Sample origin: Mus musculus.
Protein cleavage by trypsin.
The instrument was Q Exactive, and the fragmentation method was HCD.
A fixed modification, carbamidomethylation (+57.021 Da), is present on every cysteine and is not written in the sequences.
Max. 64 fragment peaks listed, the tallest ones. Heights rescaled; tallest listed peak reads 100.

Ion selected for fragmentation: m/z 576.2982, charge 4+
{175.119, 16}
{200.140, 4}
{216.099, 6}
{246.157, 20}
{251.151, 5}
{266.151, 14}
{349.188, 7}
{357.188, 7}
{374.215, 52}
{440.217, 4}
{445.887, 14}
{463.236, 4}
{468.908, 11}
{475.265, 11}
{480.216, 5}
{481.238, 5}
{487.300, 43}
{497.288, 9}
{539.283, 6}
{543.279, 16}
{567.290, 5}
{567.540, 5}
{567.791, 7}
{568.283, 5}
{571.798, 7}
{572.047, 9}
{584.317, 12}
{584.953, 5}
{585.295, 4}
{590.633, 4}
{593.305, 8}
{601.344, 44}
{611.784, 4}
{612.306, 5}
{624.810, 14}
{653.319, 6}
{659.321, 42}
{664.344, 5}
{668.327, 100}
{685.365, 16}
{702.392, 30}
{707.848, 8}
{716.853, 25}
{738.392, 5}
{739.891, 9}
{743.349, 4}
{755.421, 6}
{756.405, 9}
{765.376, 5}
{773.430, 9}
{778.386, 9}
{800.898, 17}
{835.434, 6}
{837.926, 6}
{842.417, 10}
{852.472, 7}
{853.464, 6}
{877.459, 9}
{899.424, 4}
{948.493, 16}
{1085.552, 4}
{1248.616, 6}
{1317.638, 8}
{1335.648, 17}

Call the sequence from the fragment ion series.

Converting the precursor at m/z 576.2982 (4+) to neutral mass gives 2301.164 Da.

y ions in order from the C-terminus, measured from water plus a proton (19.018):
y1 175.119: +156.101 = R
y2 246.157: +71.038 = A
y3 374.215: +128.058 = Q
y4 487.300: +113.085 = L/I
y5 601.344: +114.044 = N
y6 702.392: +101.048 = T
y7 773.430: +71.038 = A
Last y ion to MH+: 1528.74 = a stretch of undetermined residues

b series, read from the N-terminus, beginning at a proton (1.007):
b 480.216: +479.209 = a stretch of undetermined residues
b 593.305: +113.089 = L/I
b 664.344: +71.039 = A
b 778.386: +114.042 = N
b 877.459: +99.073 = V
b 948.493: +71.034 = A
b 1085.552: +137.059 = H
b 1248.616: +163.064 = Y
b 1335.648: +87.032 = S

Given the precursor mass, the b ion at 1335.648 and the y ion at 773.430 break bonds that are 194.10 apart: a gap that fits G + H, or P + P (order open)

What the steps support is <479.209>LANVAHYS<194.10>ATNLQAR; they leave the rest open. Leu and Ile weigh the same, so both are written L.

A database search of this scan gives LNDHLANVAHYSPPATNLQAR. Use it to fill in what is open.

Gap 479.209 -> LNDH (479.213)
Gap 194.10 -> PP (194.106)
Whole peptide: calculated 2301.161 Da, measured 2301.164.

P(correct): 99%
Fragment annotation:
668.327 b12^2+
374.215 y3
601.344 y5
487.300 y4
659.321 b12-H2O^2+
702.392 y6
716.853 b13^2+
246.157 y2
1335.648 b12
800.898 b15^2+
175.119 y1
948.493 b9
543.279 b10^2+
685.365 y6-NH3
266.151 internal PPA
624.810 b11^2+
445.887 b12^3+
584.317 y5-NH3
475.265 y9-H2O^2+
842.417 b16-H2O^2+
756.405 y7-NH3
572.047 prec-NH3^4+
773.430 y7
877.459 b8
778.386 b7
707.848 b13-H2O^2+
1317.638 b12-H2O
593.305 b5
852.472 y8-H2O
357.188 y3-NH3
571.798 prec-H2O^4+
1248.616 b11
755.421 y7-H2O
216.099 internal TN
481.238 internal PPATN
480.216 b4
664.344 b6
765.376 b14^2+
251.151 internal HL
1085.552 b10
200.140 a2